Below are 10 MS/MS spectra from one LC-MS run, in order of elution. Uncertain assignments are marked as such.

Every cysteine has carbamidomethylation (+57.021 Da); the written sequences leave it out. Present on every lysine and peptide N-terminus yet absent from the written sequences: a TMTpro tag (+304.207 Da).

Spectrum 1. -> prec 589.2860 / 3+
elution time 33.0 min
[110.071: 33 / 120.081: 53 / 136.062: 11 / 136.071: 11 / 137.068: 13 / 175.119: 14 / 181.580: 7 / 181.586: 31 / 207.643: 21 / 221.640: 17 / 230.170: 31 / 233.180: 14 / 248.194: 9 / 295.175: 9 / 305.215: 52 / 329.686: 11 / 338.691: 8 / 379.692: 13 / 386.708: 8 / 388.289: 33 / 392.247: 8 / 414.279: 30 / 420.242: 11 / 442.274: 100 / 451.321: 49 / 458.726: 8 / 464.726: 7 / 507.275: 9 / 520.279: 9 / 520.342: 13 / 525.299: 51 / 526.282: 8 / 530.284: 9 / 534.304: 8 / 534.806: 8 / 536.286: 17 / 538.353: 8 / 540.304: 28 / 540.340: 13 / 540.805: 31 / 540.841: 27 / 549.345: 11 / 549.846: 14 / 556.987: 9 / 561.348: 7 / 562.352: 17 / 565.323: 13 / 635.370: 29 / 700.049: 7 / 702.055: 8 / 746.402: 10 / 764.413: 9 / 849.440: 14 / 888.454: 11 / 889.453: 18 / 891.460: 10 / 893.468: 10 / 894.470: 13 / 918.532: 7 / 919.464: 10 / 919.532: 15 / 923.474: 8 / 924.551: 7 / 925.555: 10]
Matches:
1. HFS[Phospho]NNEDSK (confidence 65%)
2. HFSNNEDS[Phospho]K (confidence 30%)
The peaks do not settle the modification site.
Annotated peaks under the best match: b1 = 442.27; imm(F) = 120.08; tag ion = 305.22; y1 = 451.32; imm(H) = 110.07; a1 = 414.28; y3-H2O = 635.37; b1²⁺ = 221.64; y2-H2O = 520.34; b3-H3PO4²⁺ = 329.69; b2²⁺ = 295.18; y4-H2O = 764.41; y2 = 538.35; b4-H3PO4²⁺ = 386.71; a2 = 561.35

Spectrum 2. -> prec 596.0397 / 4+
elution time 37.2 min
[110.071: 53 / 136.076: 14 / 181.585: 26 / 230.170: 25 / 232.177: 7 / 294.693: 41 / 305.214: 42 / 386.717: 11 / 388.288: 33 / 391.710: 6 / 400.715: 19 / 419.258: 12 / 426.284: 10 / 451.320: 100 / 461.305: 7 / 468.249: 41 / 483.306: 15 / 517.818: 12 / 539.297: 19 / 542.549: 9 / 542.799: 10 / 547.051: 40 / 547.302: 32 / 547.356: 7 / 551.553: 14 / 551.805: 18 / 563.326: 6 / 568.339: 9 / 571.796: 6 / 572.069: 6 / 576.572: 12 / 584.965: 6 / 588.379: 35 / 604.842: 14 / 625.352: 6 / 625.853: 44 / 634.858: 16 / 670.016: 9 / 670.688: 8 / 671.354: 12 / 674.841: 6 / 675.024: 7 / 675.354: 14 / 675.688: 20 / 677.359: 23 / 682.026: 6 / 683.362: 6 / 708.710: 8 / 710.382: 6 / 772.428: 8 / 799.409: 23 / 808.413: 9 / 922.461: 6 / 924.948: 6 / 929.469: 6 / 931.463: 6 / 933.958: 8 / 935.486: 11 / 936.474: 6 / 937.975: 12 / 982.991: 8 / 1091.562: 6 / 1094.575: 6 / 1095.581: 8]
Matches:
1. NKNS[Phospho]TDYS[Phospho]DHK (confidence 90%)
2. NKNST[Phospho]DYS[Phospho]DHK (confidence 10%)
The peaks do not settle the modification site.
Annotated peaks under the best match: y1 = 451.32; imm(H) = 110.07; b6-H3PO4²⁺ = 625.85; tag ion = 305.21; y5-H3PO4²⁺ = 468.25; y2²⁺ = 294.69; y2 = 588.38; b3²⁺ = 483.31; imm(Y) = 136.08; b1 = 419.26; b4-H3PO4²⁺ = 517.82; y5-H3PO4 = 935.49; y4-H3PO4²⁺ = 386.72; b2²⁺ = 426.28; b5-H3PO4²⁺ = 568.34; y4-H3PO4 = 772.43; int(KN) = 547.36; b6²⁺ = 674.84

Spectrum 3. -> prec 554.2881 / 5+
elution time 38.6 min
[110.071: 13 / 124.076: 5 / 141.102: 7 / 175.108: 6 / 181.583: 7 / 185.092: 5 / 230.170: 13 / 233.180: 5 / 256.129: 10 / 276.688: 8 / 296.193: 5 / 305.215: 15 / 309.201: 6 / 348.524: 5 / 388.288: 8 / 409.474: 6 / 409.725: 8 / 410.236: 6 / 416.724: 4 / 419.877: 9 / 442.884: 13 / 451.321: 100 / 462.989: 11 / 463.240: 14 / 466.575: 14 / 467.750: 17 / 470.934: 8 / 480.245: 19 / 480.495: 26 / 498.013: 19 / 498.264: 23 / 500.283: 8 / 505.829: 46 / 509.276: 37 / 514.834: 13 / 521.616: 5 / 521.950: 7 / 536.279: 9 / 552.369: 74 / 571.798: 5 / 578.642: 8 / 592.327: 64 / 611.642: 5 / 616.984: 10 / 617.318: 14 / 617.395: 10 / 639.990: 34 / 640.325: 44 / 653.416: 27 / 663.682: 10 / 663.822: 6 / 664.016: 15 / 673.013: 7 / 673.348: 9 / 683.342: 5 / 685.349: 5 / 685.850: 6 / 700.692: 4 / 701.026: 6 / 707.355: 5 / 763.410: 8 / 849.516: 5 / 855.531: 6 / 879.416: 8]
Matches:
1. TADDRKDDHADS[Phospho]VTTK (confidence 98%)
Annotated peaks: y1 = 451.32; y2 = 552.37; b3 = 592.33; b8³⁺ = 509.28; y3 = 653.42; tag ion = 305.22; b11³⁺ M+1 = 617.32; imm(H) = 110.07; b11³⁺ = 616.98; y2²⁺ = 276.69; b8²⁺ = 763.41; b10³⁺ = 578.64; b7³⁺ = 470.93; b4 = 707.36

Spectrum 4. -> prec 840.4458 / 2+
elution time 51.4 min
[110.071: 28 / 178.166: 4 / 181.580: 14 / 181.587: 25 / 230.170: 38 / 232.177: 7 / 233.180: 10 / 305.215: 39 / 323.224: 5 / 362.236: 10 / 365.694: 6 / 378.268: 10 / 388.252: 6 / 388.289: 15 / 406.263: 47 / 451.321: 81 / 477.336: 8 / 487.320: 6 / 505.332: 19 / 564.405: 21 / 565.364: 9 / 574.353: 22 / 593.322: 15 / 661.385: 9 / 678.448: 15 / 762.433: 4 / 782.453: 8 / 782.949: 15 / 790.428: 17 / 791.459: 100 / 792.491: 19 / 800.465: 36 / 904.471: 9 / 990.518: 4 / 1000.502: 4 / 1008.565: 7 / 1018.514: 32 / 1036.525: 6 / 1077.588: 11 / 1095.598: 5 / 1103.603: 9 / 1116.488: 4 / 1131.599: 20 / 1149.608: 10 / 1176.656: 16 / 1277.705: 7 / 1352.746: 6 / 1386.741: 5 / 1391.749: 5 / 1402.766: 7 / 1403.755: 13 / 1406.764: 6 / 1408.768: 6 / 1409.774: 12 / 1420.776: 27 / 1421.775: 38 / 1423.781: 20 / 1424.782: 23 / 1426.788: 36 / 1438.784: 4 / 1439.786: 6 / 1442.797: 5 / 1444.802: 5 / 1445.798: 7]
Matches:
1. TVS[Phospho]SENNIK (confidence 98%)
Annotated peaks: parent-H3PO4²⁺ = 791.46; y1 = 451.32; b1 = 406.26; tag ion = 305.22; b7-H3PO4 = 1018.51; b3-H3PO4 = 574.35; y2 = 564.41; b8-H3PO4 = 1131.60; y4 = 792.49; b2 = 505.33; b5-H3PO4 = 790.43; y8-H3PO4 = 1176.66; y3 = 678.45; y7-H3PO4 = 1077.59; a1 = 378.27; b6-H3PO4 = 904.47; b4-H3PO4 = 661.39; a2 = 477.34; y6 = 1008.57; b2-H2O = 487.32; b7 = 1116.49

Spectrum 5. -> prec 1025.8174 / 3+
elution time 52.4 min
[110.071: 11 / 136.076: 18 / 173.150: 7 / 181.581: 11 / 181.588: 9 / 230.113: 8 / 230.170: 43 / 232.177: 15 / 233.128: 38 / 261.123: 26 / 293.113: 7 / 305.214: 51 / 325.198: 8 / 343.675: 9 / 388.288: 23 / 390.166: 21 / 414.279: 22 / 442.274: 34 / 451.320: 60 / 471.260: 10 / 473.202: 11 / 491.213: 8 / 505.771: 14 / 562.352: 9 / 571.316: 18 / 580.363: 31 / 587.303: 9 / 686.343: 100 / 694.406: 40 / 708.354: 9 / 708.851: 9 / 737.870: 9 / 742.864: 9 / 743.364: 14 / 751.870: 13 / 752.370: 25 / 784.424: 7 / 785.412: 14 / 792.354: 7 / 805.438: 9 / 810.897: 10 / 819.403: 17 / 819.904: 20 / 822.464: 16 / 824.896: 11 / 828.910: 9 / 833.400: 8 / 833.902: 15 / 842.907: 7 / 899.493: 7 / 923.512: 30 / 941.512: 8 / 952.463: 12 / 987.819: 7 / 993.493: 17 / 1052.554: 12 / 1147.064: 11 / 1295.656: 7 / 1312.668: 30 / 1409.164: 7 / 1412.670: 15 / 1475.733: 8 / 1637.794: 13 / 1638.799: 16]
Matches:
1. HEDVRS[Phospho]YQNSYPYETQNEK (confidence 99%)
Annotated peaks: b3 = 686.34; y1 = 451.32; tag ion = 305.21; y3 = 694.41; int(YP-CO) = 233.13; b1 = 442.27; y2 = 580.36; y5 = 923.51; y8 = 1312.67; int(YP) = 261.12; a1 = 414.28; int(PYE) = 390.17; imm(Y) = 136.08; b2 = 571.32; y4 = 822.46; b11-H3PO4²⁺ M+1 = 833.90; b4 = 785.41; b6-H3PO4²⁺ = 505.77; b10-H3PO4²⁺ = 751.87; y6 = 1052.55; imm(H) = 110.07; int(ETQN) = 473.20; b5²⁺ = 471.26; y2-H2O = 562.35; y4-NH3 = 805.44; b9-H3PO4²⁺ M+1 = 708.85; b7-H3PO4²⁺ = 587.30; b3²⁺ = 343.68; b9-H3PO4²⁺ = 708.35; int(PYET) = 491.21; b11-H3PO4²⁺ = 833.40; y9 = 1475.73; b5 = 941.51; int(TQ) = 230.11; int(YE) = 293.11; y8-NH3 = 1295.66

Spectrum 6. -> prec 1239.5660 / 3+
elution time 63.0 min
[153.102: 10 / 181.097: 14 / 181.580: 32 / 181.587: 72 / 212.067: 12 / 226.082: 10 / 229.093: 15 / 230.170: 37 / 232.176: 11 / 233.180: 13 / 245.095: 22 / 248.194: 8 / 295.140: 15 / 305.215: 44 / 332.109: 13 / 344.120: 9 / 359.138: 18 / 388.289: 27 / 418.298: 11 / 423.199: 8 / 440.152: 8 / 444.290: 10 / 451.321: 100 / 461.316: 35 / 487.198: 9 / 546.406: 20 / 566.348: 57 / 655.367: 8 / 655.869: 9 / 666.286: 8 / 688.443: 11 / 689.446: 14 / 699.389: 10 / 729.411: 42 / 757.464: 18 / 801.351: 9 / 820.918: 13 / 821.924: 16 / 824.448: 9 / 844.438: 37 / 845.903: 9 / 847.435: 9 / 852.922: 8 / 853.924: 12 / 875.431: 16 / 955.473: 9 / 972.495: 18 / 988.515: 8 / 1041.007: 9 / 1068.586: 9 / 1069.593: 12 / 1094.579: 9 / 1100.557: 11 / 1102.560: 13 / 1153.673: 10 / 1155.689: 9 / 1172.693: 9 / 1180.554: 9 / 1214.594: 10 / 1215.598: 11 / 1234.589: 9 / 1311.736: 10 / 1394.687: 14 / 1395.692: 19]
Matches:
1. RINSM[Oxidation]NNLQS[Phospho]EDLNNDPM[Oxidation]NQQDYDK (confidence 65%)
2. RINS[Phospho]M[Oxidation]NNLQSEDLNNDPM[Oxidation]NQQDYDK (confidence 25%)
The peaks do not settle the modification site.
Annotated peaks under the best match: y1 = 451.32; y2 = 566.35; tag ion = 305.22; y3 = 729.41; y4 = 844.44; b1 = 461.32; a2 = 546.41; y9-CH4SO M+1 = 1395.69; int(PM[Oxidation]N) = 359.14; y5 = 972.50; b4-H2O = 757.46; y9-CH4SO = 1394.69; y7 M+1 = 1215.60; b3 = 688.44; y6 = 1100.56; y7 = 1214.59; y5-NH3 = 955.47; int(PM[Oxidation]NQ) = 487.20; int(NND) = 344.12; b12-H3PO4²⁺ = 852.92

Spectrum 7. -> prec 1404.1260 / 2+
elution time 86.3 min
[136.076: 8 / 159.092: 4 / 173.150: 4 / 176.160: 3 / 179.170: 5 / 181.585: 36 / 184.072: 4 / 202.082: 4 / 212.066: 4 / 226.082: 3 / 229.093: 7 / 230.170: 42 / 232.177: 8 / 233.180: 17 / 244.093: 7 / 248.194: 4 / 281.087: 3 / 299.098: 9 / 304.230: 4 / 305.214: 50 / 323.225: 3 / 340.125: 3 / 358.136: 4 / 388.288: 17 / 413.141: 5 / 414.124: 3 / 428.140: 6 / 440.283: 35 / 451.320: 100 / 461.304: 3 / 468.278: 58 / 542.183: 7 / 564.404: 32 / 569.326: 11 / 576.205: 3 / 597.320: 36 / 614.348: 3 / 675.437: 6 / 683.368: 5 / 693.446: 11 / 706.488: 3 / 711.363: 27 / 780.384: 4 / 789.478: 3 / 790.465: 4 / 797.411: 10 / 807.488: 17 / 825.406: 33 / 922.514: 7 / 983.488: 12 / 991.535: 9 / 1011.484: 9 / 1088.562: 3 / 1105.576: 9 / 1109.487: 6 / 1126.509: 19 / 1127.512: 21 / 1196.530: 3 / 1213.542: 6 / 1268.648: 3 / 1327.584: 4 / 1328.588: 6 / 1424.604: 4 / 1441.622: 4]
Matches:
1. YENNWDSNNYNS[Phospho]DNEIK (confidence 99%)
Annotated peaks: y1 = 451.32; b1 = 468.28; tag ion = 305.21; b2 = 597.32; a1 = 440.28; b4 = 825.41; y2 = 564.40; b3 = 711.36; b6 M+1 = 1127.51; b6 = 1126.51; y4 = 807.49; a5 = 983.49; a2 = 569.33; y3 = 693.45; a4 = 797.41; y7-H3PO4 = 1105.58; y6-H3PO4 = 991.54; b5 = 1011.48; imm(Y) = 136.08; y5 = 922.51; int(NN) = 229.09; int(EN) = 244.09; b7 = 1213.54; b8 M+1 = 1328.59; b6-NH3 = 1109.49; y3-H2O = 675.44; a3 = 683.37; b8 = 1327.58; y4-NH3 = 790.47; int(ENN) = 358.14; b9 = 1441.62; imm(W) = 159.09; int(SN) = 202.08; b9-NH3 = 1424.60; int(SN-H2O) = 184.07; int(ENN-H2O) = 340.13; int(EN-H2O) = 226.08; y8-H3PO4 = 1268.65; y4-H2O = 789.48

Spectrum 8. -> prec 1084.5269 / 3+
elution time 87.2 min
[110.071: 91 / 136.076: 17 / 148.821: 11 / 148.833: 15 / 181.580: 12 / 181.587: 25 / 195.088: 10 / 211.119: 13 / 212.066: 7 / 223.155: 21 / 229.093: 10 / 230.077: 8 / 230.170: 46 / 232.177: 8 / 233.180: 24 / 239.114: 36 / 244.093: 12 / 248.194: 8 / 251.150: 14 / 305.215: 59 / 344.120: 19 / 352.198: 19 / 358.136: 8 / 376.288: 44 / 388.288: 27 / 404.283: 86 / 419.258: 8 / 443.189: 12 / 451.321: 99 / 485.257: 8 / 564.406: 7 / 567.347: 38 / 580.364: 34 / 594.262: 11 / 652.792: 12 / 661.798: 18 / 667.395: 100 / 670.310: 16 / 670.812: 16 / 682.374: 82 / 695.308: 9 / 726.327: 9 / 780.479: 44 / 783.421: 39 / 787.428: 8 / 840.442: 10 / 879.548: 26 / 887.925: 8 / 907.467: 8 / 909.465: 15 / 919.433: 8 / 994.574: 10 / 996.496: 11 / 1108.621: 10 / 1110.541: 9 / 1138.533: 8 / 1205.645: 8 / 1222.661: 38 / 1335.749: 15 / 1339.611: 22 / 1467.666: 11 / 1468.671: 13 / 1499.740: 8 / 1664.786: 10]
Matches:
1. VYDTGS[Phospho]SNNDQITHINNDVISEK (confidence 65%)
2. VYDTGSS[Phospho]NNDQITHINNDVISEK (confidence 35%)
The peaks do not settle the modification site.
Annotated peaks under the best match: y3 = 667.40; y1 = 451.32; imm(H) = 110.07; b1 = 404.28; b3 = 682.37; tag ion = 305.22; a1 = 376.29; y4 = 780.48; b4 = 783.42; b2 = 567.35; y8 = 1222.66; int(TH) = 239.11; y2 = 580.36; y5 = 879.55; b10-H3PO4 = 1339.61; int(HI-CO) = 223.16; int(NND) = 344.12; int(ITH) = 352.20; imm(Y) = 136.08; b6-H3PO4 = 909.47; y9 = 1335.75; int(HI) = 251.15; int(TH-CO) = 211.12; b11-H3PO4 M+1 = 1468.67; int(DQ) = 244.09; int(NNDV) = 443.19; b11-H3PO4 = 1467.67; b7-H3PO4 = 996.50; int(NN) = 229.09; b5 = 840.44; y6 = 994.57; y7 = 1108.62; b8-H3PO4 = 1110.54; y8-NH3 = 1205.65; int(NDQ) = 358.14; y11²⁺ = 787.43; int(ND) = 230.08

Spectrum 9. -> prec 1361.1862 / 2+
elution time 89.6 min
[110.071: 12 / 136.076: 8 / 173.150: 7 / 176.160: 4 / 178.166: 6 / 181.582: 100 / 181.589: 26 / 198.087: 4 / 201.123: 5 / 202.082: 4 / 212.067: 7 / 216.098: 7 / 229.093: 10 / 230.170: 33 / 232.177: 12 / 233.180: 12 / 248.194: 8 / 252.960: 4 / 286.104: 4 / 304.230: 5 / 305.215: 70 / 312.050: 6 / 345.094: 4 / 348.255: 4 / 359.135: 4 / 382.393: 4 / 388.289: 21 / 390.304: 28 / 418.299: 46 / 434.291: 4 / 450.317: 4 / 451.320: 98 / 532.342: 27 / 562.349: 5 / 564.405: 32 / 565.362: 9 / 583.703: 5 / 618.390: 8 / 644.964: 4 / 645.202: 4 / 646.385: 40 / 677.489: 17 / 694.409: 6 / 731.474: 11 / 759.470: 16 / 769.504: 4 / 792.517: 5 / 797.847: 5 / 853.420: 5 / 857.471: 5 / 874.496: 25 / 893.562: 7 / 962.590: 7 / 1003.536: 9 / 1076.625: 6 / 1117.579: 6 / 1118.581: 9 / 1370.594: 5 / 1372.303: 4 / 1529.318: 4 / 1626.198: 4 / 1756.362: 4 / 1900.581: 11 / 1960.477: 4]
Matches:
1. INNIDENTTNNNS[Phospho]TDIIK (confidence 90%)
Annotated peaks: y1 = 451.32; tag ion = 305.22; b1 = 418.30; b3 = 646.39; y2 = 564.41; a1 = 390.30; b2 = 532.34; b5 = 874.50; y3 = 677.49; b4 = 759.47; a4 = 731.47; int(NN) = 229.09; b6 = 1003.54; a3 = 618.39; y5 = 893.56; int(NT) = 216.10; y6-H3PO4 = 962.59; y7-H3PO4 = 1076.63; b7 = 1117.58; y4 = 792.52; b5-NH3 = 857.47; y1-NH3 = 434.29; int(NT-H2O) = 198.09

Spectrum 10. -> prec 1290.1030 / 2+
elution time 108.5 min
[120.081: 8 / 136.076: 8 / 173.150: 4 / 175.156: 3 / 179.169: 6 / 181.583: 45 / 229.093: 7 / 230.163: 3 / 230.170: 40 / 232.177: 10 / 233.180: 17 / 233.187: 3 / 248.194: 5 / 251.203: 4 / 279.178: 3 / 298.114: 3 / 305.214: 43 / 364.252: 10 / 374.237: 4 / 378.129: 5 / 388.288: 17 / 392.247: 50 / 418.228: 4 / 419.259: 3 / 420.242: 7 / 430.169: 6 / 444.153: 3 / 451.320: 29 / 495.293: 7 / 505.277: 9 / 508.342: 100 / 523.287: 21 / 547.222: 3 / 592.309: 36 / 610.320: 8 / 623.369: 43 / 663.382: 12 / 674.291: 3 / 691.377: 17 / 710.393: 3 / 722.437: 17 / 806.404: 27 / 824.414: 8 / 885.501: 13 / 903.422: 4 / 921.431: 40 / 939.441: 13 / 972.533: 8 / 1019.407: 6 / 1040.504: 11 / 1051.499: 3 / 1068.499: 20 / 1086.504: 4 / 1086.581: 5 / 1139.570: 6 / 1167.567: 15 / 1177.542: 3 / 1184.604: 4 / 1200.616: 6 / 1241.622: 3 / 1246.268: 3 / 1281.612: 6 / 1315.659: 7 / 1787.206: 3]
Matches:
1. SMS[Phospho]VDDFVNNNSYVDGK (confidence 99%)
Annotated peaks: y2 = 508.34; b1 = 392.25; tag ion = 305.21; y3 = 623.37; b6-H3PO4 = 921.43; b3-H3PO4 = 592.31; y1 = 451.32; b5-H3PO4 = 806.40; b2 = 523.29; b7-H3PO4 = 1068.50; y4 = 722.44; b4-H3PO4 = 691.38; b8-H3PO4 = 1167.57; y5 = 885.50; a1 = 364.25; b2-H2O = 505.28; imm(Y) = 136.08; y6 = 972.53; imm(F) = 120.08; int(NN) = 229.09; a2 = 495.29; y8 = 1200.62; b6 = 1019.41; int(NNNS) = 430.17; y7 = 1086.58; int(DDF) = 378.13

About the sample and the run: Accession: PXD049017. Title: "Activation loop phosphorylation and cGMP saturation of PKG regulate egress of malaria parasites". The sample was taken from Plasmodium falciparum 3D7. Experimental condition: strain: 3D7; material: schizonts; treatment: compound 2 for 2 h then washout for 15 min; extract: phosphopeptides (SMOAC TiO2 and Fe-NTA), high pH reversed-phase fraction; tmt mix: PKG-GFP control, pkg T695A and pkg T695E lines (rapamycin treated), 3 biological x 2 technical replicates; fraction: 4. Cleavage enzyme: trypsin. Acquired on Orbitrap Eclipse with HCD.